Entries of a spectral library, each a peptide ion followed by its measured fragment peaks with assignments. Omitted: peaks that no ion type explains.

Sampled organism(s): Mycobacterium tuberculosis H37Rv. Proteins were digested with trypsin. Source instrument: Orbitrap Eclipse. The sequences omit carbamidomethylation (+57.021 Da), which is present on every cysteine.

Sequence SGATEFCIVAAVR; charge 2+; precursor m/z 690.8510
120.081 17 imm. F
145.061 10 b2
155.082 7 AT-H2O internal
158.093 7 y1-NH3
173.092 11 AT internal
175.119 28 y1
203.103 7 TE-CO internal
213.088 8 TE-H2O internal
216.098 13 b3
231.097 11 TE internal
299.136 15 b4-H2O
308.107 7 FC internal
317.148 8 b4
345.226 14 y3
416.263 31 y4
428.177 9 b5-H2O
515.332 40 y5
575.251 7 b6-H2O
628.416 28 y6
788.447 77 y7
935.516 100 y8
1064.554 39 y9
1165.608 24 y10
Estimated confidence: 0.99